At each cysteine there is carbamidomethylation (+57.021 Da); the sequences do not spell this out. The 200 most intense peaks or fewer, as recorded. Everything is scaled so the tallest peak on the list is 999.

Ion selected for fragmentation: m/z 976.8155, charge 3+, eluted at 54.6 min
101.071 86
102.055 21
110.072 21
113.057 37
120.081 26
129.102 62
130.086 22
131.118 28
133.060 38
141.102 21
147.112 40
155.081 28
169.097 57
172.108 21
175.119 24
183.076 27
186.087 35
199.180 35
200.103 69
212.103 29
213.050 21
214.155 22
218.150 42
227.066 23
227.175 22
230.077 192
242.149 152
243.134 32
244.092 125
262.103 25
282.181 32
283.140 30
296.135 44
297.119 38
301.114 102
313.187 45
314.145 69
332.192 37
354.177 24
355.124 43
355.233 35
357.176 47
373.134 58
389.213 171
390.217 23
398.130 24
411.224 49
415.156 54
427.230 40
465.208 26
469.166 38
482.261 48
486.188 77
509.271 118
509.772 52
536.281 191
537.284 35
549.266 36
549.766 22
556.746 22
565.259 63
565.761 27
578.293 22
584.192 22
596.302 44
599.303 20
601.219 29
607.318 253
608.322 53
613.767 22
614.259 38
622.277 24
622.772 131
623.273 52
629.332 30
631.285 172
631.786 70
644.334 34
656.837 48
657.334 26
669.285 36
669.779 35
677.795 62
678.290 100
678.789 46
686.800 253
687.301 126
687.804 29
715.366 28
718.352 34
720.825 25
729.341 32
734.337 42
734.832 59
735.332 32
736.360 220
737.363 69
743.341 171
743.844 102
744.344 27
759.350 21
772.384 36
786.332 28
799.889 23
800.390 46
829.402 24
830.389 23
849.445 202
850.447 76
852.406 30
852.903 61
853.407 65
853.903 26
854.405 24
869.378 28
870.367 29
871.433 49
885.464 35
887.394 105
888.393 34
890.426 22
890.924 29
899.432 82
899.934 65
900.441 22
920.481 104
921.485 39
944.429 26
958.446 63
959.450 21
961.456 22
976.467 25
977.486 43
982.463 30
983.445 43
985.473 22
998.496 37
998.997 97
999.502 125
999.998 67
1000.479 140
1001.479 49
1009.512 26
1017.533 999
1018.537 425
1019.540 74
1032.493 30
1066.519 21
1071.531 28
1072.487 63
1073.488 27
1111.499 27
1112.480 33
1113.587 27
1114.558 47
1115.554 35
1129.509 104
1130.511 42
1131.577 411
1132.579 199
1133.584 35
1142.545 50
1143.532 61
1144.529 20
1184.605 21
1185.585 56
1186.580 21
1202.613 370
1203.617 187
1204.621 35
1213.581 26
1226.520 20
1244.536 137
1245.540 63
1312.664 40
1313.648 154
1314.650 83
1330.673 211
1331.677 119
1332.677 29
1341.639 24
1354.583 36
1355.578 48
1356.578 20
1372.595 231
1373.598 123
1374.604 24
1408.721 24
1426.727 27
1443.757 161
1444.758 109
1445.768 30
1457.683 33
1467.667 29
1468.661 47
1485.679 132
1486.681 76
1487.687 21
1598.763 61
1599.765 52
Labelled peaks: y1 = 147.112, y2 = 218.150, y3 = 332.192, y4 = 389.213, y5 = 536.281, y6 = 607.318, y7 = 736.360, y8 = 849.445, y9 = 920.481, y10 = 1017.533, y10 2+ = 509.271, y11 = 1131.577, y12 = 1202.613, y13 = 1330.673, y14 = 1443.757, b2 = 230.077, b3 = 301.114, b4 = 415.156, b5 = 486.188, b6 = 601.219, b8 = 786.332, b11 = 1129.509, b11 2+ = 565.259, b12 = 1244.536, b12 2+ = 622.772, b13 = 1372.595, b13 2+ = 686.800, b14 = 1485.679, b14 2+ = 743.341, b15 = 1598.763, b15 2+ = 799.889, b17 2+ = 899.432, y1-H2O = 129.102, y1-NH3 = 130.086, y7-H2O = 718.352, y11-NH3 = 1114.558, y12-H2O = 1184.605, y12-NH3 = 1185.585, y13-H2O = 1312.664, y13-NH3 = 1313.648, y13-H2O 2+ = 656.837, y14-NH3 = 1426.727, b2-NH3 = 213.050, b4-NH3 = 398.130, b5-NH3 = 469.166, b6-NH3 = 584.192, b9-H2O = 869.378, b10-H2O = 982.463, b10-NH3 = 983.445, b11-H2O = 1111.499, b11-NH3 = 1112.480, b11-NH3 2+ = 556.746, b12-H2O = 1226.520, b12-H2O 2+ = 613.767, b12-NH3 2+ = 614.259, b13-H2O = 1354.583, b13-NH3 = 1355.578, b13-H2O 2+ = 677.795, b13-NH3 2+ = 678.290, b14-H2O = 1467.667, b14-NH3 = 1468.661, b14-H2O 2+ = 734.337, b14-NH3 2+ = 734.832, b17-H2O 2+ = 890.426, b17-NH3 2+ = 890.924, a14 = 1457.683, internal PA-CO = 141.102, internal PA = 169.097, internal QA-CO = 172.108, internal NA = 186.087, internal II-CO = 199.180, internal QA = 200.103, internal NP = 212.103, internal QI-CO = 214.155, internal II = 227.175, internal QI = 242.149, internal LE = 243.134, internal DQ = 244.092, internal PAL = 282.181, internal ANP = 283.140, internal IQA = 313.187, internal QAN = 314.145, internal ANPA = 354.177, internal EDQ-H2O = 355.124, internal QII = 355.233, internal DQI = 357.176, internal EDQ = 373.134, internal PALE = 411.224, internal IQAN = 427.230, internal PALEA = 482.261, internal PALEAF = 629.332, Imm-Q = 101.071, Imm-E = 102.055, Imm-F = 120.081, y4 iso1 = 390.217, y10 2+ iso1 = 509.772, y5 iso1 = 537.284, b11 2+ iso1 = 565.761, y6 iso1 = 608.322, b12 2+ iso1 = 623.273, y13-H2O 2+ iso1 = 657.334, b13-NH3 2+ iso1 = 678.789, b13 2+ iso1 = 687.301, b13 2+ iso2 = 687.804, b14-NH3 2+ iso1 = 735.332, y7 iso1 = 737.363, b14 2+ iso1 = 743.844, b14 2+ iso2 = 744.344, y8 iso1 = 850.447, b17 2+ iso1 = 899.934, b17 2+ iso2 = 900.441, y9 iso1 = 921.485, y10 iso1 = 1018.537, y10 iso2 = 1019.540, y11-NH3 iso1 = 1115.554, b11 iso1 = 1130.511, y11 iso1 = 1132.579, y11 iso2 = 1133.584, y12-NH3 iso1 = 1186.580, y12 iso1 = 1203.617, y12 iso2 = 1204.621, b12 iso1 = 1245.540, y13-NH3 iso1 = 1314.650, y13 iso1 = 1331.677, y13 iso2 = 1332.677, b13-NH3 iso1 = 1356.578, b13 iso1 = 1373.598, b13 iso2 = 1374.604, y14 iso1 = 1444.758, y14 iso2 = 1445.768, b14 iso1 = 1486.681, b14 iso2 = 1487.687, b15 iso1 = 1599.765
Suggested sequence: DNANAN[+0.9840]KGTLEDQIIQANPALEAFGNAK
Conf.: very strong
Formula: C124H198N36O46
Mass error: -0.5 ppm
Intensity explained: 80%
Cleavages seen: 23 of 27
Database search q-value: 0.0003
Source protein: Myosin-6 (MYH6, P13533)
Location: 208-235

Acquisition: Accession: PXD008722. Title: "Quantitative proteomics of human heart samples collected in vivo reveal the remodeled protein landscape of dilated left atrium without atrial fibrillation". Origin (species): Homo sapiens. Digestion was done with trypsin. How were the spectra acquired? On Q Exactive, using HCD.